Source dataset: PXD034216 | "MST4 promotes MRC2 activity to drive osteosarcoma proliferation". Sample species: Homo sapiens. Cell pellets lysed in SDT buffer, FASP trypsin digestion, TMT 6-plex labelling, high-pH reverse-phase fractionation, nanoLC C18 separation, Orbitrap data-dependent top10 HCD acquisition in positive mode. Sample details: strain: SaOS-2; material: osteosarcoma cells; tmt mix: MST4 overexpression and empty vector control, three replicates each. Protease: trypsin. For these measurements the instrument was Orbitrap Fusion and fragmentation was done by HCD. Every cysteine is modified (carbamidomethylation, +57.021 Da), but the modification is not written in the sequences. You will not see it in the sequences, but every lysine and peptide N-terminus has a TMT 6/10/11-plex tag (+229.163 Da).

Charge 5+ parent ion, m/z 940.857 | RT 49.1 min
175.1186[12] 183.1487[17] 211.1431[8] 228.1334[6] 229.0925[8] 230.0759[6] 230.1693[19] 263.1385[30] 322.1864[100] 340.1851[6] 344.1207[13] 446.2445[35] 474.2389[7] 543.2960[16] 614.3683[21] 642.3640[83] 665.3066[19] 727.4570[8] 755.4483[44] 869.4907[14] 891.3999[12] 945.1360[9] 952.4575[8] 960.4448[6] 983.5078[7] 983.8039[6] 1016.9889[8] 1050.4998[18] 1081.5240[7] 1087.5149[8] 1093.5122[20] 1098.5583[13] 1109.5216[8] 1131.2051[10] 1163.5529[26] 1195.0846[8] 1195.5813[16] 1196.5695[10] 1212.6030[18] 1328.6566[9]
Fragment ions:
- y1, 175.1186
- internal-PL-CO, 183.1487
- internal-PL, 211.1431
- internal-IN, 228.1334
- internal-NN, 229.0925
- internal-ND, 230.0759
- tag ion, 230.1693
- y2, 322.1864
- internal-PLE, 340.1851
- internal-NND, 344.1207
- b2, 446.2445
- b3, 543.2960
- a4, 614.3683
- b4, 642.3640
- y5, 665.3066
- a5, 727.4570
- b5, 755.4483
- b6, 869.4907
- y7, 891.3999
- y22+++, 945.1360
- y16++, 952.4575
- y17++, 1016.9889
- y25+++, 1050.4998
- b8-NH3, 1081.5240
- y26+++, 1093.5122
- b8, 1098.5583
- y19++, 1109.5216
- y27+++, 1131.2051
- y28+++, 1163.5529
- b9-NH3, 1195.5813
- b9, 1212.6030
- y11, 1328.6566
Peptide matches:
1) SEPVINNDNPLESNDEKEGQEATCSRPQIVPEPMDFR - 99%
Elemental formula: C192[13C]8H317N53[15N]2O71S2; Intensity explained: 88%; Bond coverage: 19 of 36; Neutral mass: 4699.249 Da; Order not fixed by the main ion series: S1-E2, N7-D8, S13-D15, E16-E18, G19-Q20, A22-R26, P27-V30, P31-E32, P33-D35